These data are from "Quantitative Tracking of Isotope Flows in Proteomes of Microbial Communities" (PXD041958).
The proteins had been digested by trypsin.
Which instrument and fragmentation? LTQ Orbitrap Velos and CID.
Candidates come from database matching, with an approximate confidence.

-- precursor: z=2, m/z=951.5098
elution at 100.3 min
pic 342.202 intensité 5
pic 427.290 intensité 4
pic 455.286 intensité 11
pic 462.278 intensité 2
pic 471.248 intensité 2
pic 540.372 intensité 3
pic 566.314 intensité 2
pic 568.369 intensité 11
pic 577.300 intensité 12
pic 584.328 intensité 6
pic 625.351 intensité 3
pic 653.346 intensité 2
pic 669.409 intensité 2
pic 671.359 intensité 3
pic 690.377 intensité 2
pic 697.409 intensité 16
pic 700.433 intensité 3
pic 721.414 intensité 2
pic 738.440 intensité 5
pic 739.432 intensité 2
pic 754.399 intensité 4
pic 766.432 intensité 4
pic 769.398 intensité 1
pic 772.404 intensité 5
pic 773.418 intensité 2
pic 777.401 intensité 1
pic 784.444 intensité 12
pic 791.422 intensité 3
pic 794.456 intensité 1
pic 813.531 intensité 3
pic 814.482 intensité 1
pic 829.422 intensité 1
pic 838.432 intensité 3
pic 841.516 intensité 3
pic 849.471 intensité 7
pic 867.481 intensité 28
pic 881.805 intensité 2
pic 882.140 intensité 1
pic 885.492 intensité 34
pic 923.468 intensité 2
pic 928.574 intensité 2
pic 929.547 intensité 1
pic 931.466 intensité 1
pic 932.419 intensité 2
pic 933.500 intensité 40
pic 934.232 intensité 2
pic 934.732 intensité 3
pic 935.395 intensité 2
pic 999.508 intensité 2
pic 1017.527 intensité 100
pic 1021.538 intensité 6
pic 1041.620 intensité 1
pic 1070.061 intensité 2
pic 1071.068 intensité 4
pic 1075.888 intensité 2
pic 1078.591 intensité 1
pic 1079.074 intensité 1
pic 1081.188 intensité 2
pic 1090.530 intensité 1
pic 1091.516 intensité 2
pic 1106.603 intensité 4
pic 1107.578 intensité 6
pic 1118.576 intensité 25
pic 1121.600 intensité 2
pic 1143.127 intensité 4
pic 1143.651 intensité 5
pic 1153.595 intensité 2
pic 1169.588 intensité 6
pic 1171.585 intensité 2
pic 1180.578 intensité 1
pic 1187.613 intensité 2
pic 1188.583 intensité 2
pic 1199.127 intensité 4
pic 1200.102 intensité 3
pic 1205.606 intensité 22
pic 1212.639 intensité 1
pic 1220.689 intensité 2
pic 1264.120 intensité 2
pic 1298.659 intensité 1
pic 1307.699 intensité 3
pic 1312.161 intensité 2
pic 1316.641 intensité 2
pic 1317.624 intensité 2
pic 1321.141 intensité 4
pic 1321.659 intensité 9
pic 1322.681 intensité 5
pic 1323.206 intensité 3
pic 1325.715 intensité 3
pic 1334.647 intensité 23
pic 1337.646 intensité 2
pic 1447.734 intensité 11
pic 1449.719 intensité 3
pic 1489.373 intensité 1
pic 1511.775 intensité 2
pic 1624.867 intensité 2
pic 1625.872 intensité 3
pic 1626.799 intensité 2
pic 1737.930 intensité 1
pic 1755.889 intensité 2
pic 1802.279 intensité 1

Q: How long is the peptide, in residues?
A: Its length is 17 residues.

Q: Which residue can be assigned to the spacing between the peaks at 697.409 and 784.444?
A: The difference is 87.035, which corresponds to serine (S), residue mass 87.032.

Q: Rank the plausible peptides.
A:
1) LIDIIESTPETIDALMK [99%]

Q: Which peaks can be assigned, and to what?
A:
1017.527 → y_9
885.492 → b_8
867.481 → b_8-18
1118.576 → y_10
1334.647 → y_12
1205.606 → y_11
697.409 → b_6
577.300 → y_5
784.444 → b_7
568.369 → b_5
455.286 → b_4
1447.734 → y_13
342.202 → b_3
772.404 → y_14-17^2
766.432 → b_7-18
427.290 → a_4
1307.699 → b_12-18
1325.715 → b_12
1625.872 → b_15 isotope
838.432 → y_15^2
540.372 → a_5
1511.775 → b_14
1317.624 → y_12-17
462.278 → y_4
1316.641 → y_12-18
1624.867 → b_15
999.508 → y_9-18
1188.583 → y_11-17
773.418 → y_7-18
829.422 → y_15-18^2
1212.639 → b_11